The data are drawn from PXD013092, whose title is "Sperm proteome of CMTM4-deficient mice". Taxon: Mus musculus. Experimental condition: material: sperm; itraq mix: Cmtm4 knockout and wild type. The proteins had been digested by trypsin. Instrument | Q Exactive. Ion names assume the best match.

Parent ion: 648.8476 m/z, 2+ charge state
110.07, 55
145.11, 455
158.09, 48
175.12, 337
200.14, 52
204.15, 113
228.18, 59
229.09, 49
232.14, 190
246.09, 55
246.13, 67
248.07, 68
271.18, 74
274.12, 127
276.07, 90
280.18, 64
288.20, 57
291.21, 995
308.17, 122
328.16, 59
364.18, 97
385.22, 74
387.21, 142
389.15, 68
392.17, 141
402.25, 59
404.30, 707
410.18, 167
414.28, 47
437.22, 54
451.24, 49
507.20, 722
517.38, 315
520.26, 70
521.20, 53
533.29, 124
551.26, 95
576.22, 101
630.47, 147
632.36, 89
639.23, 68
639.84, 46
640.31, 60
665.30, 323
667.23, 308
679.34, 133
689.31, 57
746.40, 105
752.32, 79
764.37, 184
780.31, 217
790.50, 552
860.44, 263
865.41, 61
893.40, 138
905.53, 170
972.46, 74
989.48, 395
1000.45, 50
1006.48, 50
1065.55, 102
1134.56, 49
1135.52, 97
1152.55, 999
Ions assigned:
m/z 145.11: cleaved tag
m/z 232.14: a1
m/z 291.21: y1
m/z 387.21: int SWL
m/z 404.30: y2
m/z 507.20: b3
m/z 517.38: y3
m/z 576.22: b4-H2O
m/z 639.84: p-H2O++
m/z 752.32: a5
m/z 780.31: b5
m/z 790.50: y5
m/z 865.41: a6
m/z 893.40: b6
m/z 1006.48: b7
Peptide: (itraq4)-DSC(cam)SWLLK(itraq4)
Conf.: moderate, 80%
Lower-ranked matches: (itraq4)-SDC(cam)SWLLK(itraq4) (very weak, 5%)
These differ by one swap of neighbours.
Measured neutral mass: 1295.681 Da